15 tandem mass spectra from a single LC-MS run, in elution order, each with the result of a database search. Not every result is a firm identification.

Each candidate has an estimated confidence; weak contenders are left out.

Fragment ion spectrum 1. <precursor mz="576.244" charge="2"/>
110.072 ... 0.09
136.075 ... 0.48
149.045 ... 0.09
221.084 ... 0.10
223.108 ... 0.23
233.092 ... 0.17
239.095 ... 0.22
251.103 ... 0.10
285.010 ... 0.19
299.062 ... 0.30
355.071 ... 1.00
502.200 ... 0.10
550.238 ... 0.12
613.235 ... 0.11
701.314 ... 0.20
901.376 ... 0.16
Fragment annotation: 502.200 = y4+, 701.314 = y6+, 901.376 = y8+, 251.103 = b2+, 613.235 = y5-NH3+, 233.092 = b2-H2O+, 223.108 = a2+, 110.072 = immonium H, 136.075 = immonium Y
Call: YSAEAQAM(ox)QH
Certainty: leaning

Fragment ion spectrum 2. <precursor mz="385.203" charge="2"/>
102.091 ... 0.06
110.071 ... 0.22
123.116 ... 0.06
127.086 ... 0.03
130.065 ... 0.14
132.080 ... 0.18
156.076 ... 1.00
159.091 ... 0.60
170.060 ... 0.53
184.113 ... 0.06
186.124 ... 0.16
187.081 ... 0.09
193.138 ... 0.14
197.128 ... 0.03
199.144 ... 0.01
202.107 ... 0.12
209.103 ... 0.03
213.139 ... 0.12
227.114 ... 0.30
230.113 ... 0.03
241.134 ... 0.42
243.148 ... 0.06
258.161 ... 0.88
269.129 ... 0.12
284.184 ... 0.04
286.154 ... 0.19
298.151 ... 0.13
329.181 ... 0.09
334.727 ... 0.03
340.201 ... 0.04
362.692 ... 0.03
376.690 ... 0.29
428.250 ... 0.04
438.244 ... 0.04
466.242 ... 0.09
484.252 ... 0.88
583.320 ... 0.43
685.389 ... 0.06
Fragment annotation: nothing assigned
Call: no peptide assigned

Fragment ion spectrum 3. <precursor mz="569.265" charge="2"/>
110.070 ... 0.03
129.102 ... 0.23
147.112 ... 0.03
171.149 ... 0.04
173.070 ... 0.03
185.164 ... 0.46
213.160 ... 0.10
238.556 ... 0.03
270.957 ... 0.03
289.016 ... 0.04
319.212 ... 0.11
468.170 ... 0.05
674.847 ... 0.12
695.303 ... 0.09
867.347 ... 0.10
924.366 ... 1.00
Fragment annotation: 468.170 = y4+, 695.303 = y6+, 867.347 = y8+, 924.366 = y9+, 213.160 = b2+, 185.164 = a2+
Call: LVGGDNLC(mmts)SGR as its M+1 isotope
Certainty: fairly confident
Mods: methylthio (MMTS) blocking on C8; Species: Homo sapiens

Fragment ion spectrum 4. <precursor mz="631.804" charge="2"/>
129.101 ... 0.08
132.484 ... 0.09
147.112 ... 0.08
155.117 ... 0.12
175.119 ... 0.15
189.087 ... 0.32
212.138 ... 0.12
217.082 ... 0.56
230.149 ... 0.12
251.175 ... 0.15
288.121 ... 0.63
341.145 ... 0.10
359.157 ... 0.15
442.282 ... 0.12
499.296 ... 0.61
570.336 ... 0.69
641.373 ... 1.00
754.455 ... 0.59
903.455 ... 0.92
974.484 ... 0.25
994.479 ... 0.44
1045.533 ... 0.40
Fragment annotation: 175.119 = y1+, 442.282 = y4+, 499.296 = y5+, 570.336 = y6+, 641.373 = y7+, 754.455 = y8+, 903.455 = y9+, 974.484 = y10+, 1045.533 = y11+, 217.082 = b2+, 288.121 = b3+, 359.157 = b4+, 341.145 = b4-H2O+, 189.087 = a2+
Call: SEAAC(mmts)LAAGPGIR as its M+1 isotope
Certainty: confident
Mods: methylthio (MMTS) blocking on C5; Species: Homo sapiens

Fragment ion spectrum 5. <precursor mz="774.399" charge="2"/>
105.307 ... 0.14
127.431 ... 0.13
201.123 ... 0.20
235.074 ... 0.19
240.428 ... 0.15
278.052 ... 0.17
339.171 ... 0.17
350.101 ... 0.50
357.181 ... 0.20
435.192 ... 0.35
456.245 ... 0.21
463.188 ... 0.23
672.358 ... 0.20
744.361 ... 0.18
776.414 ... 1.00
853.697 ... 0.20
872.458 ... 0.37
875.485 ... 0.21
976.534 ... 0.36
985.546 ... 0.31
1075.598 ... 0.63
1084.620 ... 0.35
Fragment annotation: 672.358 = y6+, 872.458 = y8+, 985.546 = y9+, 1084.620 = y10+, 235.074 = b2+, 350.101 = b3+, 463.188 = b4+, 435.192 = a4+
Call: SM(ox)DIVLTVTMVHGK as its M+1 isotope
Certainty: fairly confident
Mods: oxidation on M2; Species: Homo sapiens

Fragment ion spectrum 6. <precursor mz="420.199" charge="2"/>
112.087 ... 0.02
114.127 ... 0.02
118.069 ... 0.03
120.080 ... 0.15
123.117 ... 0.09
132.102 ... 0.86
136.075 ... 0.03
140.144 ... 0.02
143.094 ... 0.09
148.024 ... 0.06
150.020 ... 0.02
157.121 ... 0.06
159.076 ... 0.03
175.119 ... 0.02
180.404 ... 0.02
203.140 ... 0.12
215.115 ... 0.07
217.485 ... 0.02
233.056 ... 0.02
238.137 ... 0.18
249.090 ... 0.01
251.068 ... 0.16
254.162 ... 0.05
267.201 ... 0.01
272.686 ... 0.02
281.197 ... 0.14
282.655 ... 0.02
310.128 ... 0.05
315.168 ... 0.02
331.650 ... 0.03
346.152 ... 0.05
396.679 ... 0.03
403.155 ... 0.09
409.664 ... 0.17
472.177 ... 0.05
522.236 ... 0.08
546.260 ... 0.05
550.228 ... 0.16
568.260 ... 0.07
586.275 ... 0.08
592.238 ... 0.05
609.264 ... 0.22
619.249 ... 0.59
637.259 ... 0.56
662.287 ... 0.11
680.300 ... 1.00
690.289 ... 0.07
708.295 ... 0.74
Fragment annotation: 132.102 = y1+, 203.140 = y2+, 254.162 = b2+, 403.155 = b3+, 550.228 = b4+, 637.259 = b5+, 708.295 = b6+, 619.249 = b5-H2O+, 310.128 = b5-H2O++, 690.289 = b6-H2O+, 609.264 = a5+, 680.300 = a6+, 159.076 = internal-SA, 112.087 = immonium R-NH3, 120.080 = immonium F
Call: RPC(mmts)FSAL
Certainty: fairly confident
Mods: methylthio (MMTS) blocking on C3

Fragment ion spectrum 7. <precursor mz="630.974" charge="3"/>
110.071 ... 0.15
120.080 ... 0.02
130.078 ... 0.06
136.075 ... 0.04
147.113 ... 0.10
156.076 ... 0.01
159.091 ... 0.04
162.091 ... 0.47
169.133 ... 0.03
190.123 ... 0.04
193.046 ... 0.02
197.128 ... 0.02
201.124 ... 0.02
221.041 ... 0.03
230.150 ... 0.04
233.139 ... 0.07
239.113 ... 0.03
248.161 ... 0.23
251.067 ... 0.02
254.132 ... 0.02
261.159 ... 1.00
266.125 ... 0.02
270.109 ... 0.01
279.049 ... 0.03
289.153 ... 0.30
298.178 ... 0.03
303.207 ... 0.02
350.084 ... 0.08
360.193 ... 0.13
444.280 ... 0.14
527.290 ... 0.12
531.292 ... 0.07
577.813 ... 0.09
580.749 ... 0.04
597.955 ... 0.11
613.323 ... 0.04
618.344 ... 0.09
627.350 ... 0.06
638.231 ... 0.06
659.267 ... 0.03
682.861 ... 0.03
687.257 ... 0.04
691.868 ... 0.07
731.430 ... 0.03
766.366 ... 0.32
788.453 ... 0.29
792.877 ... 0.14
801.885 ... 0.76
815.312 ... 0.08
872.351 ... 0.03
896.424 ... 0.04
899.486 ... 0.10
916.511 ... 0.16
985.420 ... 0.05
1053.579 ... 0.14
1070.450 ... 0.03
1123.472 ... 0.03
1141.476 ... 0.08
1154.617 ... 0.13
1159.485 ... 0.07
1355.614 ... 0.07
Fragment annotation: 147.113 = y1+, 248.161 = y2+, 444.280 = y4+, 618.344 = y6+, 731.430 = y7+, 788.453 = y8+, 916.511 = y9+, 1053.579 = y10+, 527.290 = y10++, 1154.617 = y11+, 577.813 = y11++, 627.350 = y12++, 691.868 = y13++, 766.366 = y14++, 801.885 = y15++, 289.153 = b2+, 360.193 = b3+, 638.231 = b5+, 580.749 = b10++, 230.150 = y2-H2O+, 899.486 = y9-NH3+, 682.861 = y13-H2O++, 792.877 = y15-H2O++, 261.159 = a2+, 169.133 = internal-PV-CO, 193.046 = internal-AC(mmts)-CO, 197.128 = internal-PV, 201.124 = internal-VT, 221.041 = internal-AC(mmts), 239.113 = internal-TH, 266.125 = internal-HQ, 279.049 = internal-C(mmts)E, 298.178 = internal-PVT, 350.084 = internal-AC(mmts)E, 110.071 = immonium H, 136.075 = immonium Y
Call: (+26)-VYAC(mmts)EVTHQGLSSPVTK
Certainty: tentative

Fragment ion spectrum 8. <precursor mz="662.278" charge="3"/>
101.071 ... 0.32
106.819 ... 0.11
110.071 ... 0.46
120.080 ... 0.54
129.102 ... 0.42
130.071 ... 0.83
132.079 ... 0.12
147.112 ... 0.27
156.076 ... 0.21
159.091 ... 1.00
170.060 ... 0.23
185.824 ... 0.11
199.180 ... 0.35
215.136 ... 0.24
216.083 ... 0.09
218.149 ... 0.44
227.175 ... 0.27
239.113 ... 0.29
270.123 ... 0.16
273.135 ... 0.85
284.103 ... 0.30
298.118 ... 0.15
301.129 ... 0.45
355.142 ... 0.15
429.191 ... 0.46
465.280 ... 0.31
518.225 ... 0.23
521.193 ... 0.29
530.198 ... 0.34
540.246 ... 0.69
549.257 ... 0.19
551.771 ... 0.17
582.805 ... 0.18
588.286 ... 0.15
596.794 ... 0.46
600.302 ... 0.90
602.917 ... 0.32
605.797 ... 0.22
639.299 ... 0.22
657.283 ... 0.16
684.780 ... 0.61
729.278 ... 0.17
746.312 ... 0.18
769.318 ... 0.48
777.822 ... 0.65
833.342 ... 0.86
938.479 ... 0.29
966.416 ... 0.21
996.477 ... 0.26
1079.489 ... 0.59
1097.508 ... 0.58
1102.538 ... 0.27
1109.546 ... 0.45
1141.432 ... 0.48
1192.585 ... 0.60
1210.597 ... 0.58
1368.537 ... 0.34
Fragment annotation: 147.112 = y1+, 218.149 = y2+, 639.299 = y5+, 1141.432 = y9+, 1368.537 = y12+, 684.780 = y12++, 777.822 = y13++, 301.129 = b2+, 429.191 = b3+, 129.102 = y1-H2O+, 769.318 = y13-NH3++, 833.342 = y14-NH3++, 284.103 = b2-NH3+, 273.135 = a2+, 101.071 = immonium Q, 110.071 = immonium H, 159.091 = immonium W
Call: NWQWGGLTC(mmts)DHYEEAK as its M+2 isotope
Certainty: fairly confident
Mods: methylthio (MMTS) blocking on C9; Species: Homo sapiens

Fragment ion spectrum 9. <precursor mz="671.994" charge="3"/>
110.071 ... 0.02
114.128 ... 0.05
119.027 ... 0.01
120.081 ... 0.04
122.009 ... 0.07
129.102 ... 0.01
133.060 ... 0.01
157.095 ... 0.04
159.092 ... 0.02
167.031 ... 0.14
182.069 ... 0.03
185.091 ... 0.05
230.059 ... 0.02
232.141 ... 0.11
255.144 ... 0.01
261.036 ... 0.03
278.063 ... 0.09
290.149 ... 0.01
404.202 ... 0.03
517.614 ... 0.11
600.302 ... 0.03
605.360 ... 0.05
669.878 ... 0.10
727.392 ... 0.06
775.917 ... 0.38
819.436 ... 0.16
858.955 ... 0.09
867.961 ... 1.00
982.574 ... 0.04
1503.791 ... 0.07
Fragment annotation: 232.141 = y2+, 982.574 = y9+, 605.360 = y11++, 669.878 = y12++, 727.392 = y13++, 775.917 = y14++, 819.436 = y15++, 867.961 = y16++, 278.063 = b2+, 858.955 = y16-H2O++, 261.036 = b2-NH3+, 122.009 = a1+, 185.091 = internal-PS
Call: C(mmts)QPSPDEARPLQALLDGR as its M+2 isotope
Certainty: fairly confident
Mods: methylthio (MMTS) blocking on C1; Species: Homo sapiens

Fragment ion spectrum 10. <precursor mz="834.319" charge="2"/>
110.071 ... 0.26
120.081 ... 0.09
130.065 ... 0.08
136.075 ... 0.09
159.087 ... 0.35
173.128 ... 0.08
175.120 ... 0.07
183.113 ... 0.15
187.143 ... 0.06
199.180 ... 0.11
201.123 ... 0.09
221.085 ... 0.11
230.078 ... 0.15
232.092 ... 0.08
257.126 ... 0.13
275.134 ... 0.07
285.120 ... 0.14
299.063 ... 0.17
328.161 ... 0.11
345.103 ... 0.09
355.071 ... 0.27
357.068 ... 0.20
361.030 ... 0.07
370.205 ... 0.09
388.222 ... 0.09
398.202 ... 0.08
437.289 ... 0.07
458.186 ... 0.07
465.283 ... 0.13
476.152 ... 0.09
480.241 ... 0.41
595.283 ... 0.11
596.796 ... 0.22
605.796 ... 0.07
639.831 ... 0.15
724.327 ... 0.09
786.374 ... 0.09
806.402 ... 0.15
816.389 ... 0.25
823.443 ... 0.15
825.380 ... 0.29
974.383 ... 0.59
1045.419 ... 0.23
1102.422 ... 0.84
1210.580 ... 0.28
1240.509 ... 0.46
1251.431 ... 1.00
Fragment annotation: 175.120 = y1+, 595.283 = y5+, 724.327 = y6+, 825.380 = y7+, 974.383 = y8+, 1045.419 = y9+, 1102.422 = y10+, 1251.431 = y11+, 285.120 = b4-H2O+, 398.202 = b5-H2O+, 232.092 = internal-SGS, 120.081 = immonium F
Call: ASGSLC(mmts)GAC(mmts)TEDGTFR as its M+1 isotope
Certainty: confident
Mods: methylthio (MMTS) blocking on C6 and methylthio (MMTS) blocking on C9; Species: Homo sapiens

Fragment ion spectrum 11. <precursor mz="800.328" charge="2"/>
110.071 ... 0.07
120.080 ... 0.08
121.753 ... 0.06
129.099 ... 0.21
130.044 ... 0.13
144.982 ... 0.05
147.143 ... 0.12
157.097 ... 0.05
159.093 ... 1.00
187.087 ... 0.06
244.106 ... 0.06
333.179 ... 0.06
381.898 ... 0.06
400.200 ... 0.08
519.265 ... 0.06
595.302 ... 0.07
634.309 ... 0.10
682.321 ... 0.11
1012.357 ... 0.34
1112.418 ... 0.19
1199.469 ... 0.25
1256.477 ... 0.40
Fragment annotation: 333.179 = y3+, 519.265 = y4+, 1012.357 = y8+, 157.097 = b2+, 400.200 = b4+, 159.093 = immonium W
Call: GVWGSVC(mmts)DDNWGEK as its M+2 isotope
Certainty: fairly confident
Mods: methylthio (MMTS) blocking on C7; Species: Homo sapiens

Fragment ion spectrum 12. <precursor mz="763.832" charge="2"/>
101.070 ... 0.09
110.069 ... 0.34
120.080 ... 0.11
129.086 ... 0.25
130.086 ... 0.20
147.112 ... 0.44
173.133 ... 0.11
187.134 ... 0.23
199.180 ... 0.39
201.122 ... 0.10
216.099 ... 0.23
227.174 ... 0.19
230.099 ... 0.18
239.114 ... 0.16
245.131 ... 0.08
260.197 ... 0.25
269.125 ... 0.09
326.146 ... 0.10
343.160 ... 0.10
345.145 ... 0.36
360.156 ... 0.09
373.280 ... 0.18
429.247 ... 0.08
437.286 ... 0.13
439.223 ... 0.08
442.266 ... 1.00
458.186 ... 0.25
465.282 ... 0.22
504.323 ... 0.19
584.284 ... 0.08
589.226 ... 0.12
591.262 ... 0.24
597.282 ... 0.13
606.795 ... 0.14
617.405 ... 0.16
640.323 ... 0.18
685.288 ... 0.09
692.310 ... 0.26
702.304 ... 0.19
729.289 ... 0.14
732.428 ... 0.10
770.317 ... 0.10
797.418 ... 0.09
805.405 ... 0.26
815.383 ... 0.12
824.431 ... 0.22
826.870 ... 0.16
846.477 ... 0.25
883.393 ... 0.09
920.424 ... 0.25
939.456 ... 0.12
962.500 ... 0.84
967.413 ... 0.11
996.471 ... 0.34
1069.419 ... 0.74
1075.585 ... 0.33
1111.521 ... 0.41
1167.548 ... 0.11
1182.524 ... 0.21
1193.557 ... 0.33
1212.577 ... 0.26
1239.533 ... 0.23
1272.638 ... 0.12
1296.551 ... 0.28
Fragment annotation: 147.112 = y1+, 442.266 = y4+, 591.262 = y5+, 692.310 = y6+, 805.405 = y7+, 920.424 = y8+, 1069.419 = y9+, 1182.524 = y10+, 1239.533 = y11+, 1296.551 = y12+, 130.086 = y1-NH3+, 269.125 = b4-H2O+, 326.146 = b5-H2O+, 439.223 = b6-H2O+, 101.070 = a2+, 216.099 = internal-TGG
Call: GATGGLC(mmts)DLTC(mmts)PPTK as its M+1 isotope
Certainty: confident
Mods: methylthio (MMTS) blocking on C7 and methylthio (MMTS) blocking on C11; Species: Homo sapiens

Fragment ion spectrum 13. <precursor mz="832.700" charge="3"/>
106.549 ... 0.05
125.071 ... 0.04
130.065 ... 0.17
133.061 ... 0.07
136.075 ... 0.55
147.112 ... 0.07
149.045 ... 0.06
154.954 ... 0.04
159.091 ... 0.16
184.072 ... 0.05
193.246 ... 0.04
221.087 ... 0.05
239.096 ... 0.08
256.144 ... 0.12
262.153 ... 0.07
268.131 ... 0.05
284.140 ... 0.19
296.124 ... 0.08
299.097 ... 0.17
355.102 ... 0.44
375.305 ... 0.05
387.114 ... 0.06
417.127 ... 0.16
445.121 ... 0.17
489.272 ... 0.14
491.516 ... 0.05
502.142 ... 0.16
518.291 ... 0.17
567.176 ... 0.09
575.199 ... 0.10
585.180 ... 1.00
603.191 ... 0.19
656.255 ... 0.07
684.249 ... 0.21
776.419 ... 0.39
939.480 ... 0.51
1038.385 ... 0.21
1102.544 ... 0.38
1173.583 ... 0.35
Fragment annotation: 147.112 = y1+, 489.272 = y4+, 776.419 = y7+, 939.480 = y8+, 1102.544 = y9+, 1173.583 = y10+, 1038.385 = b11+, 136.075 = immonium Y, 159.091 = immonium W
Call: SGAGTEDSAC(mmts)IPWAYYSTVDQVK as its M+2 isotope
Certainty: fairly confident
Mods: methylthio (MMTS) blocking on C10; Species: Homo sapiens

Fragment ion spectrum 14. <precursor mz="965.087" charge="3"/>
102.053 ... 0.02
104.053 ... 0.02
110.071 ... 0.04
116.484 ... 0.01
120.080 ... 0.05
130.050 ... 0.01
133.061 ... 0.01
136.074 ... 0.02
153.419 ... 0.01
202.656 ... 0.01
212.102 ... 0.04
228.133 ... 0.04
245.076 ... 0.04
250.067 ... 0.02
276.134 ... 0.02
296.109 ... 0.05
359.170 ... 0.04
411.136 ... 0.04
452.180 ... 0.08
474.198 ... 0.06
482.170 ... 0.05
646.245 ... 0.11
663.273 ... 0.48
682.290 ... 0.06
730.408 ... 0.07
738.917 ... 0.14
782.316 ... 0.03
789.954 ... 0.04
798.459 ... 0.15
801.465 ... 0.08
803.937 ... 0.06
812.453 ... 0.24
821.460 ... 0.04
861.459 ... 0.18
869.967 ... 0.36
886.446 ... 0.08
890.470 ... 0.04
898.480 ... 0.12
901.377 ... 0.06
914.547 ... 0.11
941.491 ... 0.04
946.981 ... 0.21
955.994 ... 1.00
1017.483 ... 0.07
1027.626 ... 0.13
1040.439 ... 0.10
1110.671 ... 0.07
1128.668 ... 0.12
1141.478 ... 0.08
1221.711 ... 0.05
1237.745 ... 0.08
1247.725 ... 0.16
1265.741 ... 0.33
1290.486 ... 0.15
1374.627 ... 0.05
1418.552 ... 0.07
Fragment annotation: 296.109 = y2+, 411.136 = y3+, 482.170 = y4+, 682.290 = y6+, 1040.439 = y10+, 1141.478 = y11+, 1290.486 = y12+, 1418.552 = y13+, 886.446 = b10+, 1017.483 = b11+, 1374.627 = b14+, 104.053 = immonium M, 120.080 = immonium F
Call: AAFGQGSGPIMLDEVQC(mmts)TGTEASLADC(mmts)K as its M+2 isotope
Certainty: fairly confident
Mods: methylthio (MMTS) blocking on C17 and methylthio (MMTS) blocking on C27; Species: Homo sapiens

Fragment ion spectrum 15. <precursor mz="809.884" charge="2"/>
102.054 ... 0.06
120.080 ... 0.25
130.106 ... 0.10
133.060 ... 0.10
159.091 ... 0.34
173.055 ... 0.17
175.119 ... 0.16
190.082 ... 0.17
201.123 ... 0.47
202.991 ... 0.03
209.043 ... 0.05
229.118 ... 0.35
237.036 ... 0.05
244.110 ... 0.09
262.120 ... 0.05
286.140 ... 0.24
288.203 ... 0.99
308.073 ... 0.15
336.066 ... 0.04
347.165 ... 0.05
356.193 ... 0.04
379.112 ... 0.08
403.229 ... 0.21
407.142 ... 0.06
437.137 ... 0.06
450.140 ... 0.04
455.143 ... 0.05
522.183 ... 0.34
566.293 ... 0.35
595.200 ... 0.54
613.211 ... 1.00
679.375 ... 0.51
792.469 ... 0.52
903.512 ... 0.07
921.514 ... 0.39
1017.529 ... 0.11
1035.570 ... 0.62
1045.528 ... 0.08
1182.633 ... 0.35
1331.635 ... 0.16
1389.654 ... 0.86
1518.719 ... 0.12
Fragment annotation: 175.119 = y1+, 288.203 = y2+, 403.229 = y3+, 566.293 = y4+, 679.375 = y5+, 792.469 = y6+, 229.118 = b2+, 286.140 = b3+, 1017.529 = y8-H2O+, 201.123 = a2+, 262.120 = internal-FN, 336.066 = internal-EGC(mmts), 102.054 = immonium E, 120.080 = immonium F
Call: VEGC(mmts)FNQ(deam)LLYDIR as its M+2 isotope
Certainty: leaning
Other contenders: VEGC(mmts)FN(deam)QLLYDIR as its M+2 isotope, doubtful
Species: Homo sapiens

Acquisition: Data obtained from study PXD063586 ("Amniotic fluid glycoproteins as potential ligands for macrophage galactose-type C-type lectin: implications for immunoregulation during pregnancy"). In terms of species, the sample is from Homo sapiens. The sample: material: amniotic fluid. enzyme=trypsin. What were the spectra measured on? Orbitrap Exploris 480.